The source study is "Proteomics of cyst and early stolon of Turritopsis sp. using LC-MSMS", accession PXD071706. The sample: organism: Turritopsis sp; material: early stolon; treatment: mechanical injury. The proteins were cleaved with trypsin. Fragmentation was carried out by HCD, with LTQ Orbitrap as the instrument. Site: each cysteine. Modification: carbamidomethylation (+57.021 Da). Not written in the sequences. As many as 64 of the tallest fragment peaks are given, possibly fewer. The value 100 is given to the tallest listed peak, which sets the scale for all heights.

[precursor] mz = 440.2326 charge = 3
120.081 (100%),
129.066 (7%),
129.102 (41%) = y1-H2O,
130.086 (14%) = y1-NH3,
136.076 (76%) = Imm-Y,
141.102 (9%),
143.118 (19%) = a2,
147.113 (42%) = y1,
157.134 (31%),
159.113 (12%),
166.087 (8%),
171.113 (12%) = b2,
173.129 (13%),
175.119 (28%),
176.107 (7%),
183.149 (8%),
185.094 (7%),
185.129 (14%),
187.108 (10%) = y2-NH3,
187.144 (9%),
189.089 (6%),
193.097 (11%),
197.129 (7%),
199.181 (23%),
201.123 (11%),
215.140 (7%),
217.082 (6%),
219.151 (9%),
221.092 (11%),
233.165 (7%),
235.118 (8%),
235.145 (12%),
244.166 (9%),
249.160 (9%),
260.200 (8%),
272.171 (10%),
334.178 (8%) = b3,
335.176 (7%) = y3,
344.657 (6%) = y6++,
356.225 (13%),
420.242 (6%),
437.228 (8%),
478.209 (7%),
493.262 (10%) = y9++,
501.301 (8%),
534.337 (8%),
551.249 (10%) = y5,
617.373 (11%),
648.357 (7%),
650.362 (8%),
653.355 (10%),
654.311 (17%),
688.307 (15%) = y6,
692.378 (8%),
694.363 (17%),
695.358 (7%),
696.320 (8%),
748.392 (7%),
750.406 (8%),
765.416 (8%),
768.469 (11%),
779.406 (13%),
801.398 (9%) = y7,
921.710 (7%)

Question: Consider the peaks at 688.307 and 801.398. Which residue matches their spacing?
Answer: Observed difference: 113.091. Matching residue: leucine or isoleucine (L/I). Residue mass: 113.084.

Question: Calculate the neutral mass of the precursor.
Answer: Computed: 1317.676 Da. Method: (m/z − 1.00728) × 3.

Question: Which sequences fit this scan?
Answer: LGYLALHSEMGK
Confidence: confident
Alternatives: none